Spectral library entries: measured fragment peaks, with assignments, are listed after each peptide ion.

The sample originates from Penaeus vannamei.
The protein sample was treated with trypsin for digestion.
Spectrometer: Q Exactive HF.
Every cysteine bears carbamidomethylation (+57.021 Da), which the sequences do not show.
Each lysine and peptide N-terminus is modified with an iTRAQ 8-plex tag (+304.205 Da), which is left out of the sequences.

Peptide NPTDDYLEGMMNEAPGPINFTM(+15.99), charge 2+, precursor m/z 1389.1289
145.100/12
155.081/11 <int(PG)>
166.053/16 <y1>
183.149/21
201.182/8
219.192/8
252.134/9 <int(PGP)>
253.079/9
262.118/14 <int(NF)>
267.101/35 <y2>
305.209/7
325.187/16 <int(PIN)>
337.224/35
365.219/29 <int(PGPI)>
376.243/8
419.253/100 <b1>
434.241/17
462.234/20
479.262/20 <int(PGPIN)>
528.212/9 <y4>
581.308/7
598.337/7
609.305/13
626.330/25 <int(PGPINF)>
709.368/7
727.377/7
732.383/20 <b4>
738.349/10 <y6>
828.426/32 <y8-CH4SO>
847.409/27 <b5>
856.427/24
875.404/7 <y8-NH3>
876.428/25
892.425/58 <y8>
963.464/6 <y9>
1010.471/17 <b6>
1123.560/13 <b7>
1252.598/15 <b8>
1309.621/8 <b9>
1440.655/7 <b10>
Est. probability: 99%

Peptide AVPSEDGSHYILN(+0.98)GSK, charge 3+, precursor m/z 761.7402
110.071/100 <Imm-H>
136.076/19 <Imm-Y>
141.093/16
143.101/24
145.100/30
145.110/16
147.110/15
163.111/32
175.119/27
201.183/74
203.183/21
205.190/15
215.139/21
219.193/77
221.194/22
305.209/34
319.189/28
323.219/19
376.247/54 <b1>
418.294/47
451.315/34 <y1>
475.316/67 <b2>
519.346/17
578.798/27
583.790/23 <b9-H2O²⁺>
592.795/74 <b9²⁺>
595.371/46 <y3>
632.427/29
660.328/22
674.328/46 <b10²⁺>
710.397/55 <y4>
730.869/19 <b11²⁺>
733.480/20
823.480/41 <y5>
903.473/13 <b6>
936.561/18 <y6>
1029.512/14 <b8-H2O>
1047.526/30 <b8>
1091.552/14
1206.575/25
Est. probability: 99%

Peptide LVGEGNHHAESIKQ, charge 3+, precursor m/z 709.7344
110.071/100 <Imm-H>
141.093/11
143.099/24
145.099/33
145.109/11
159.104/12
160.088/11
161.110/10
163.111/22
175.119/40
201.181/69
203.183/11
209.103/12
219.192/59
221.194/10
305.208/23
317.170/21
323.219/23
335.181/14
418.293/38 <b1>
506.279/10 <b7²⁺>
517.362/20 <b2>
558.818/15 <y7²⁺>
560.811/16
574.808/16 <b8²⁺>
579.376/16 <y2>
610.327/12 <b9²⁺>
692.367/13
700.854/13
701.386/12
704.056/14 <p-NH3³⁺>
779.495/11 <y4>
874.492/23 <b6>
902.958/10
903.476/11
908.531/15 <y5>
911.984/17
979.570/29 <y6>
983.539/14
1011.549/25 <b7>
Est. probability: 99%